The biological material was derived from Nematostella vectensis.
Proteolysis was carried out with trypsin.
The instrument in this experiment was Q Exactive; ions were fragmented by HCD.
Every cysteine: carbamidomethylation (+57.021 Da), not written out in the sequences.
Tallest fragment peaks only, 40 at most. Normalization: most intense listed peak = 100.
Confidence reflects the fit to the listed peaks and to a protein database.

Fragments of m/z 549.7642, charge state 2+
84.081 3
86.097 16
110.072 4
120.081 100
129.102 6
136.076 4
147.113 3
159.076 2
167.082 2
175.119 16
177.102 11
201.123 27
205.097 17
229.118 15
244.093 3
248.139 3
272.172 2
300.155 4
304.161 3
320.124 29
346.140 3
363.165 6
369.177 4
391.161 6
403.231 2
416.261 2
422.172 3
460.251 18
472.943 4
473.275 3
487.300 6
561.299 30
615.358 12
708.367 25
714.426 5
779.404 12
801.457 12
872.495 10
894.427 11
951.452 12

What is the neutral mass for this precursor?
1097.514 Da, the result of (m/z minus 1.00728) times 2.

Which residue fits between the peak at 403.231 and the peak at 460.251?
A difference of 57.020 is observed; it matches glycine (G), residue mass 57.021.

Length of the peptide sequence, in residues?
Number of residues: 10.

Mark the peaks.
* 120.081 = Imm-F
* 159.076 = internal TG
* 175.119 = y1
* 177.102 = a2
* 201.123 = internal VE-CO
* 205.097 = b2
* 229.118 = internal VE
* 244.093 = internal GDA
* 304.161 = y2
* 320.124 = b3
* 363.165 = a4
* 391.161 = b4
* 403.231 = y3
* 460.251 = y4
* 561.299 = y5
* 708.367 = y6
* 779.404 = y7
* 894.427 = y8
* 951.452 = y9

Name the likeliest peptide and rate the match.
{"FGDAFTGVER": "99%"}